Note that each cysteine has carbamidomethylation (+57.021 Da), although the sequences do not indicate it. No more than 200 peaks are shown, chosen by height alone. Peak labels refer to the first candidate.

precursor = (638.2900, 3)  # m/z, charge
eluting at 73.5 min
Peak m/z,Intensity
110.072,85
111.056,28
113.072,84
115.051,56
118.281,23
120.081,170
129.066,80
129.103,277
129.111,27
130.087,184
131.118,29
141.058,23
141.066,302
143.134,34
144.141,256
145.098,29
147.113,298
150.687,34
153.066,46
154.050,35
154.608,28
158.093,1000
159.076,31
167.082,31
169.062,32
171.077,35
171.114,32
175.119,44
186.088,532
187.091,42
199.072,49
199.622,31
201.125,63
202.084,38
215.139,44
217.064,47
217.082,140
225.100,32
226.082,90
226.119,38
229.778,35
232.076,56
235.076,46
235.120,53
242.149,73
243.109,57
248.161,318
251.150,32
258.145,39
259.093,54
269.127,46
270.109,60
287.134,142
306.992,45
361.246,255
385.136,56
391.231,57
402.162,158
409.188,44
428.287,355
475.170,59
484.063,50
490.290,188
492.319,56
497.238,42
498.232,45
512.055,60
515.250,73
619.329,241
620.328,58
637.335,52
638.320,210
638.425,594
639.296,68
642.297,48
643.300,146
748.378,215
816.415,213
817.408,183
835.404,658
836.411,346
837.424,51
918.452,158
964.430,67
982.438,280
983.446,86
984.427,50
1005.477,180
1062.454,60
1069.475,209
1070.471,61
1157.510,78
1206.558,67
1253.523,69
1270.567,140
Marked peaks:
- 147.113: y1+
- 248.161: y2+
- 361.246: y3+
- 490.290: y4+
- 619.329: y5+
- 748.378: y6+
- 835.404: y7+
- 982.438: y8+
- 1069.475: y9+
- 1270.567: y11+
- 186.088: b2+
- 287.134: b3+
- 402.162: b4+
- 515.250: b5+
- 643.300: b6+
- 129.103: y1-H2O+
- 130.087: y1-NH3+
- 817.408: y7-H2O+
- 964.430: y8-H2O+
- 1005.477: y9-CH4SO+
- 1206.558: y11-CH4SO+
- 1253.523: y11-NH3+
- 169.062: b2-NH3+
- 269.127: b3-H2O+
- 270.109: b3-NH3+
- 385.136: b4-NH3+
- 497.238: b5-H2O+
- 158.093: a2+
- 199.072: internal TD-H2O
- 202.084: internal NS
- 215.139: internal LT
- 217.064: internal SM(+15.99)-H2O
- 217.082: internal TD
- 235.076: internal SM(+15.99)
- 242.149: internal LQ
- 243.109: internal QN
- 259.093: internal EE
- 475.170: internal SEEE
- 187.091: b2+ isotope
- 620.328: y5+ isotope
- 836.411: y7+ isotope
- 983.446: y8+ isotope
- 1070.471: y9+ isotope
Best hit: NATDLQNSSM(+15.99)SEEELTK
Posterior probability: 99%
Alternatives: none in contention
Molecular formula: C75H125N21O35S; Theoretical neutral mass: 1911.8368 Da; Source protein: Peroxisomal biogenesis factor 19 (PEX19, P40855); Protein's organism: Homo sapiens

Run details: Organism of origin: Homo sapiens. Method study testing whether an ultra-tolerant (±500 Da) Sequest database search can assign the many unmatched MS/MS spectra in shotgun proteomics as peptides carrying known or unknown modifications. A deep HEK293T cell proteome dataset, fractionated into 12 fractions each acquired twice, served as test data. Experimental condition: strain: HEK293T; material: cells; method: Q Exactive, data-dependent MS/MS. Proteolysis was carried out with trypsin. Precursors were fragmented using HCD.